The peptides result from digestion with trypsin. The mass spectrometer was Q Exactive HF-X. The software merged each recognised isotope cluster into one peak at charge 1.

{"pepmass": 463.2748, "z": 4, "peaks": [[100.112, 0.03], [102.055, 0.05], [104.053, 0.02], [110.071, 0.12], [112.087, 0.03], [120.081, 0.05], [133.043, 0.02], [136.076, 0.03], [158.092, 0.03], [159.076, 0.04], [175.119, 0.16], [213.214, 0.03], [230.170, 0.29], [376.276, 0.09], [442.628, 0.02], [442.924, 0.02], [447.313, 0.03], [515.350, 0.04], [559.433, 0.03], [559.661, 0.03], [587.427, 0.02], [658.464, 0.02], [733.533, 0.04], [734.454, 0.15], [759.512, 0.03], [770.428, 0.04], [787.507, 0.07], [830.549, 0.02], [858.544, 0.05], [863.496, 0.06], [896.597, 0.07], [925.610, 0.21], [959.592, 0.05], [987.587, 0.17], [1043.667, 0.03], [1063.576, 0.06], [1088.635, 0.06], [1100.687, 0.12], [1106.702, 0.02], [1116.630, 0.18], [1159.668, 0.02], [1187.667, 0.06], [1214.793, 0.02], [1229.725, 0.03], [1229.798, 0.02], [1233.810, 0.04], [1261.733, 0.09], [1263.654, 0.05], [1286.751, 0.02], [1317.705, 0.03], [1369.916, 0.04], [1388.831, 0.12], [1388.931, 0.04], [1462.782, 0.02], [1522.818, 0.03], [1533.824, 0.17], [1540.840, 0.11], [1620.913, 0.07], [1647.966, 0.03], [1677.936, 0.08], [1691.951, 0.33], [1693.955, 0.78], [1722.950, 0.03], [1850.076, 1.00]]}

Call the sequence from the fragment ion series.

Precursor m/z 463.2748, charge 4+, neutral mass 1849.070 Da.

y ladder (C-terminus first), start = water + proton (19.018):
y1 175.119: +156.101 = R
y? 734.454: +559.335 = an unread stretch
y? 863.496: +129.042 = E
y? 1063.576: +200.080 = tentatively A + E, order unknown
y? 1263.654: +200.078 = tentatively A + E, order unknown
From the last y ion up to MH+: 586.42 = K(+229.16) with the terminal +229.16

With a proton (1.007) as the starting point, the b ladder from the N-terminus reads:
b1 587.427: +586.420 = K(+229.16) with the terminal +229.16
b2 658.464: +71.037 = A
b3 787.507: +129.043 = E
b4 858.544: +71.037 = A
b5 987.587: +129.043 = E
b6 1116.630: +129.043 = E
b7 1187.667: +71.037 = A
Last b ion to whole peptide (MH+, less water): 644.40 = an unread stretch

b 1187.667 plus y 175.119 differs from the neutral mass plus two protons by 488.30 = tentatively K(+229.16) + M, order unknown

Partial sequence: [+229.1629]-K[+229.1629]AEAEEA[gap 488.30]R.

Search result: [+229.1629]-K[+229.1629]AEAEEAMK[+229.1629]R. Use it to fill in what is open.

488.30: MK[+229.1629], 488.298 by calculation
Peptide mass: 1849.070 Da (calculated).

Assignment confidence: 99%
Fragment matches:
m/z 1850.076: precursor
m/z 230.170: cleaved tag
m/z 1116.630: b6
m/z 987.587: b5
m/z 175.119: y1
m/z 734.454: y4
m/z 787.507: b3
m/z 863.496: y5
m/z 1088.635: a6
m/z 1063.576: y7
m/z 1187.667: b7
m/z 102.055: imm E
m/z 959.592: a5
m/z 858.544: b4
m/z 1263.654: y9
m/z 515.350: y2-NH3
m/z 559.433: a1
m/z 158.092: y1-NH3
m/z 759.512: a3
m/z 112.087: imm R-NH3
m/z 830.549: a4
m/z 104.053: imm M
m/z 658.464: b2
m/z 1159.668: a7
m/z 587.427: b1